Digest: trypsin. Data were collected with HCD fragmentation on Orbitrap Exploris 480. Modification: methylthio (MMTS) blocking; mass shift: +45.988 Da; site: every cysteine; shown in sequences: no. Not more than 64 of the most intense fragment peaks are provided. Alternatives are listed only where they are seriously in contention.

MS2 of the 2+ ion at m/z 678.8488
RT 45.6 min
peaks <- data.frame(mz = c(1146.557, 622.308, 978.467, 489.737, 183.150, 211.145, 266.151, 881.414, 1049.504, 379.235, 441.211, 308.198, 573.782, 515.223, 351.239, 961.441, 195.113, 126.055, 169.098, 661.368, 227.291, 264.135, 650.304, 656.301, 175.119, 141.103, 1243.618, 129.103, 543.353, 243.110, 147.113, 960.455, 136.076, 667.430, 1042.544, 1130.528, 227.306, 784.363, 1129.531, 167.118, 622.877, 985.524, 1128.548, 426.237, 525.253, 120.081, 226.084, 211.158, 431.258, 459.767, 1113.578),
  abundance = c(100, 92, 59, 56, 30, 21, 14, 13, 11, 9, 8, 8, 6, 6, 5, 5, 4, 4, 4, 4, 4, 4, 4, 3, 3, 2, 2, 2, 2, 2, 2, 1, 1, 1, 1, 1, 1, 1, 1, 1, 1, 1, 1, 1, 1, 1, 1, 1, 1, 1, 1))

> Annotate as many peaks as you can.
y1: 175.119
y6: 656.301
y7: 784.363
y8: 881.414
y8++: 441.211
y9: 978.467
y9++: 489.737
y10: 1049.504
y10++: 525.253
y11: 1146.557
y11++: 573.782
y12: 1243.618
y12++: 622.308
b2: 211.145
b3: 308.198
b4: 379.235
y9-H2O: 960.455
y9-NH3: 961.441
y11-H2O: 1128.548
y11-NH3: 1129.531
a2: 183.150
a4: 351.239
internal PA-CO: 141.103
internal PP-CO: 167.118
internal PA: 169.098
internal PP: 195.113
internal PPA: 266.151
immonium Y: 136.076
y11-NH3 M+1: 1130.528

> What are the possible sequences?
  LPPAPPQSGSSYR [confident, 99%]

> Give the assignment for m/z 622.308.
Peak m/z 622.308 -> y12++: the last 12 residues (PPAPPQSGSSYR), charge 2+.

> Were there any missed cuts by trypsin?
No site was missed.